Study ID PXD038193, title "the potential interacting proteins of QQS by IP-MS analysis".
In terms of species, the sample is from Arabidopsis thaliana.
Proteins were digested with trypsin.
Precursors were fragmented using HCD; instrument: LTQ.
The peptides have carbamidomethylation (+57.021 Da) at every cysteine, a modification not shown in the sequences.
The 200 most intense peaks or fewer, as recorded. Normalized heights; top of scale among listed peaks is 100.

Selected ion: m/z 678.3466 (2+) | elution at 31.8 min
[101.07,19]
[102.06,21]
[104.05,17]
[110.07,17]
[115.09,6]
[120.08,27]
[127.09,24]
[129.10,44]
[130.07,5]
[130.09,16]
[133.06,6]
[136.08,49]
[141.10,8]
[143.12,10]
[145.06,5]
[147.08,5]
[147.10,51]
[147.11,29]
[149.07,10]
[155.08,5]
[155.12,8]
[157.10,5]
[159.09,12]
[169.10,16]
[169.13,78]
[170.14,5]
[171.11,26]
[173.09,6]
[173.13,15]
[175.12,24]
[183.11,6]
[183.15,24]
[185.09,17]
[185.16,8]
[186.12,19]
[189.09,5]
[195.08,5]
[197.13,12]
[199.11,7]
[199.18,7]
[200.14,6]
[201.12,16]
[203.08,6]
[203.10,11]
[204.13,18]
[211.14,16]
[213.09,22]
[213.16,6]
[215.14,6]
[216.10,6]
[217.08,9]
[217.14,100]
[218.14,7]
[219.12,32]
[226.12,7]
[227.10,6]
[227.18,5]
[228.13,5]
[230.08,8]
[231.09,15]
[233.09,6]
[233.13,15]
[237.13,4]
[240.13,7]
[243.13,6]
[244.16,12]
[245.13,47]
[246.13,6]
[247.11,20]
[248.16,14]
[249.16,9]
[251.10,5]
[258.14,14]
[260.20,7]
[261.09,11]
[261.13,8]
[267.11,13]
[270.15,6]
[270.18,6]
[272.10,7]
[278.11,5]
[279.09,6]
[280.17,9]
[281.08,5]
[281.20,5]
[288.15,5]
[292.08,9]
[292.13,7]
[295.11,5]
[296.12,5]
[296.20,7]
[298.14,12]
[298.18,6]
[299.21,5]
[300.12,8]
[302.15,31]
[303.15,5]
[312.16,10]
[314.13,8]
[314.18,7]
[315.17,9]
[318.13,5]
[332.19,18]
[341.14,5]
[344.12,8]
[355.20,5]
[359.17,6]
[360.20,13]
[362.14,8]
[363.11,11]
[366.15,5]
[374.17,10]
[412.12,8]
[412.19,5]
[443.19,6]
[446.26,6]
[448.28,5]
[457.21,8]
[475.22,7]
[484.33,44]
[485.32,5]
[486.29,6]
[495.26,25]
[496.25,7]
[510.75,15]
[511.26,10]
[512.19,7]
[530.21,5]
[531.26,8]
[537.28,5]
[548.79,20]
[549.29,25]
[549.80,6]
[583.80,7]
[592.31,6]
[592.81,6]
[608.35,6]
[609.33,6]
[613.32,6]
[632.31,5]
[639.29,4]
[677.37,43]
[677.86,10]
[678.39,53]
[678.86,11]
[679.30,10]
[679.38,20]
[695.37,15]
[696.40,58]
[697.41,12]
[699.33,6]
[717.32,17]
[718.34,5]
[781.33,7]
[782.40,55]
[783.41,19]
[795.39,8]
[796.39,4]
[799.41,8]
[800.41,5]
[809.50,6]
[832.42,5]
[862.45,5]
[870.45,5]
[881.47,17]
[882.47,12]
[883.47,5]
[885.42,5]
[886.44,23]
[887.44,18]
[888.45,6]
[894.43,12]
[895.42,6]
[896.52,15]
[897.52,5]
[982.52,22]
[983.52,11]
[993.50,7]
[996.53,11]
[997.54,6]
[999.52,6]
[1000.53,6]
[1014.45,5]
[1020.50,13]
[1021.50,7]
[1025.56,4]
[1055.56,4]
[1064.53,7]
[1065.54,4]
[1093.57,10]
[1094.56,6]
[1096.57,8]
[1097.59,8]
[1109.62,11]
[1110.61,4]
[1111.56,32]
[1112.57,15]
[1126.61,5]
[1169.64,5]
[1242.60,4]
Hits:
1. LMETVSSLYQGK (very strong, 99%)
Modified residues: none; Chemical formula: C59H98N14O20S; Monoisotopic mass: 1354.6803 Da; Share of listed intensity explained: 28%; Bonds covered: 10 of 11; Neutral mass: 1354.679 Da; Order not shown by the fragments: S7-L8
Peak identities: 101.07 Q immonium | 102.06 E immonium | 104.05 M immonium | 129.10 y1-H2O | 130.09 y1-NH3 | 136.08 Y immonium | 147.11 y1 | 186.12 y2-H2O | 204.13 y2 | 217.14 a2 | 218.14 a2 isotope | 245.13 b2 | 246.13 b2 isotope | 270.15 TVS-H2O internal | 288.15 TVS internal | 314.18 y3-H2O | 315.17 y3-NH3 | 332.19 y3 | 362.14 MET internal | 374.17 b3 | 457.21 b4-H2O | 475.22 b4 | 495.26 y4 | 695.37 y6 | 782.40 y7 | 783.41 y7 isotope | 881.47 y8 | 882.47 y8 isotope | 982.52 y9 | 983.52 y9 isotope | 1111.56 y10 | 1112.57 y10 isotope | 1242.60 y11
Probably mixed in: LGSPLSWEHVTK, 2+, precursor 677.36. Ions: 171.11 b2 | 248.16 y2 | 258.14 b3 | 355.20 b4 | 799.41 y6 | 886.44 y7 | 999.52 y8 | 1096.57 y9